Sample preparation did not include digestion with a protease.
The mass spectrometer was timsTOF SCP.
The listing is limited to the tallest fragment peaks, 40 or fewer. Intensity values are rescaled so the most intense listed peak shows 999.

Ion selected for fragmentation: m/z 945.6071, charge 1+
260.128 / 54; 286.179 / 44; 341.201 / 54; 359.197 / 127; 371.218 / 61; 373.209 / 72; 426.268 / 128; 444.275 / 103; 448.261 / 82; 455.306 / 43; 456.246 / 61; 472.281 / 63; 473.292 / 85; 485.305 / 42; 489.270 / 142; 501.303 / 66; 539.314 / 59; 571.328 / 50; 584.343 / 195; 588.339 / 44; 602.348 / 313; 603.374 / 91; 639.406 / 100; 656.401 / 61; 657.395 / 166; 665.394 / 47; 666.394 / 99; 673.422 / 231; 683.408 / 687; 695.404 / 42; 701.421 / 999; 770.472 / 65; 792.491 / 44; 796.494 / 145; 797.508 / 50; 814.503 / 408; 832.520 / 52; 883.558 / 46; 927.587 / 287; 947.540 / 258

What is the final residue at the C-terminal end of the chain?
The residue is leucine or isoleucine (L/I).

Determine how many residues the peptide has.
Residues: 9.

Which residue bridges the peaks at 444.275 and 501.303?
A residue mass of 57.021, that of glycine (G), matches the observed gap of 57.028.

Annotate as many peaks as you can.
603.374 (y6), 444.275 (b4), 501.303 (b5 +G), 602.348 (b6 +T), 701.421 (b7 +V), 814.503 (b8 +L), 426.268 (b4-H2O), 584.343 (b6-H2O), 683.408 (b7-H2O), 796.494 (b8-H2O), 673.422 (a7), 927.587 (precursor-H2O), 260.128 (int. TGT), 359.197 (int. TGTV), 373.209 (int. TITG), 797.508 (b8-H2O isotope)

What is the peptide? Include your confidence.
KTITGTVLI
Posterior probability: 0.99
Other contenders: -

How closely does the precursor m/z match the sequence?
Expected m/z 945.5979; deviation +9.7 ppm.

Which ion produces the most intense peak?
m/z 701.421 is due to b7, that is, the first 7 residues (KTITGTV), charge 1+.